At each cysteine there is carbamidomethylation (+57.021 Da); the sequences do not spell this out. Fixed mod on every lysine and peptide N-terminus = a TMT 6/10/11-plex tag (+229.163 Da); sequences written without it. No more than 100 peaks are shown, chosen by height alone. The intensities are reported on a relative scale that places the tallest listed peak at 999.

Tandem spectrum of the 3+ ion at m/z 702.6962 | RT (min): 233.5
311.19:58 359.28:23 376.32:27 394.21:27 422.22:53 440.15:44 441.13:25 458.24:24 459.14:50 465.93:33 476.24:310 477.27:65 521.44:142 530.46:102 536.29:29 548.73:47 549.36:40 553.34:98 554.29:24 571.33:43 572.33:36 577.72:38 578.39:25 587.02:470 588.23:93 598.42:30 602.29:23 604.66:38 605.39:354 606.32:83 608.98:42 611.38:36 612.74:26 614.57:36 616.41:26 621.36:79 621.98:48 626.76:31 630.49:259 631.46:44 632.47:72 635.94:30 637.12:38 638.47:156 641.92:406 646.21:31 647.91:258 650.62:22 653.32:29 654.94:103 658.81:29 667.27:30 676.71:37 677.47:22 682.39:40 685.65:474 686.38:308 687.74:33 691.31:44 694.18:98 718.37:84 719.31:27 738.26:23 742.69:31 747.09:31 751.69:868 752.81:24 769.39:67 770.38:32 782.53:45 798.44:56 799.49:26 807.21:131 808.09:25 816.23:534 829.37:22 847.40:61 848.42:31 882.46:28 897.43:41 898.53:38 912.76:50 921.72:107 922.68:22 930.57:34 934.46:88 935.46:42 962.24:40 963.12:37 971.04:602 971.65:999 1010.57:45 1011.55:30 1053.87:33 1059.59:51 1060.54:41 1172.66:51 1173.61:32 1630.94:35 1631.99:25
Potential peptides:
#1 EVLNSGTELSEIEPNVF: very high
Mods: only the fixed ones; Chemical formula: C90[13C]4H149N20[15N]O33; Monoisotopic mass: 2105.0731 Da; Error: -3.0 ppm; Explained intensity: 49%; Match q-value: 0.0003; Observed mass: 2105.067 Da; Residues whose order the peaks leave open: V2-L3, N4-T7, P14-N15
Marked peaks: b1 (359.28), y4 (476.24), y4 isotope (477.27), b8-H2O++ (521.44), b8++ (530.46), b3-H2O (553.34), b3-H2O isotope (554.29), b3 (571.33), b9++ (587.02), y5 (605.39), y5 isotope (606.32), b10++ (630.49), y6 (718.37), y6 isotope (719.31), b12++ (751.69), b13-H2O++ (807.21), b13++ (816.23), y7 (847.40), y7 isotope (848.42), b15++ (921.72), b7 (930.57), y8 (934.46), y8 isotope (935.46), b16++ (971.04), b8 (1059.59), b8 isotope (1060.54), b9 (1172.66), b9 isotope (1173.61), b13 (1630.94), b13 isotope (1631.99)

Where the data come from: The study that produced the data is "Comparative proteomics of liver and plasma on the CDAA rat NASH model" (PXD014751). The material is from Rattus norvegicus. Recorded for this sample: strain: Han Wistar (RjHan:WI); time: 12 weeks on diet; diet: CDAA and CSAA animals mixed in one TMT plex. Digested with trypsin. Run on Orbitrap Fusion Lumos, fragmented with CID. Expect fragment mass errors of up to 0.5 m/z.